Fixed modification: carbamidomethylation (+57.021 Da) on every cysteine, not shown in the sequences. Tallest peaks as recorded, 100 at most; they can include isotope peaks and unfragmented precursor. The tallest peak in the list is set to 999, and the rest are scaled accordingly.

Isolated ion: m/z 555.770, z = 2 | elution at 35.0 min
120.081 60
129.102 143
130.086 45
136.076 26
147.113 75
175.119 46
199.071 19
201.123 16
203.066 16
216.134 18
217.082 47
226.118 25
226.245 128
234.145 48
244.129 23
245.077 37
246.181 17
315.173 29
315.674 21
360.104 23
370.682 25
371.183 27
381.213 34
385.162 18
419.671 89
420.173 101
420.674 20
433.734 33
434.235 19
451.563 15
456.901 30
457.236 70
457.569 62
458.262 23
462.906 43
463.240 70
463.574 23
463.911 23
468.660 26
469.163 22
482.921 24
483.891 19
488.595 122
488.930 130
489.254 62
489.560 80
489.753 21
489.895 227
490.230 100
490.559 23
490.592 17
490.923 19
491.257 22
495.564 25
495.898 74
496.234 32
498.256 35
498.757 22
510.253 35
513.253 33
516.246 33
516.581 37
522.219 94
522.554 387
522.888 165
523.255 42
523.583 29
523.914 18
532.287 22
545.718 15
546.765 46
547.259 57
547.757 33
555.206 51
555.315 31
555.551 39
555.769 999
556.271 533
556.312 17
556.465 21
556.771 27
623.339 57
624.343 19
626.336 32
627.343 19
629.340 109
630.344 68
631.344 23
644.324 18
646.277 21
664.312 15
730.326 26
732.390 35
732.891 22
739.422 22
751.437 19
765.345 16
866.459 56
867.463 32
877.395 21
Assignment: N[Deamidated]EDKLEFSK, probability 99%
Chemical formula: C48H75N11O19 | Calculated monoisotopic mass: 1109.5241 Da | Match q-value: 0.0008 | Precursor neutral mass: 1109.525 Da | Residues the ladder does not order: none
Peak identities: F immonium 120.081, y1-H2O 129.102, y1-NH3 130.086, y1 147.113, y2-H2O 216.134, a2 217.082, y2 234.145, b2 245.077, b3 360.104, y3 381.213, y7++ 433.734, y7++ isotope 434.235, y8-H2O++ 489.254, y8-H2O++ isotope 489.753, y8++ 498.256, y8++ isotope 498.757, y4 510.253, precursor-H2O++ 546.765, precursor-NH3++ 547.259, precursor-NH3++ isotope 547.757, precursor++ 555.769, precursor++ isotope 556.271, precursor++ 2nd isotope 556.771, y5 623.339, y5 isotope 624.343, b6 730.326, y6 751.437, y7 866.459, y7 isotope 867.463, b7 877.395

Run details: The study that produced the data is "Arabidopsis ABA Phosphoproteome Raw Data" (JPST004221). Sample species: Arabidopsis thaliana. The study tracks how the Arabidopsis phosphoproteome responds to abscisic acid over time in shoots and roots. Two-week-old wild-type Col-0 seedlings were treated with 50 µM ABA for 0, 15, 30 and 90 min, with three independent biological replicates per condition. Recorded for this sample: strain: Col-0; genotype: wild type; material: root; treatment: abscisic acid (ABA); dose: 50 µM; time: 0 min; extract: phosphopeptide enrichment (HAMMOC). Protein digestion was performed with trypsin. Which instrument and fragmentation? Q Exactive and HCD.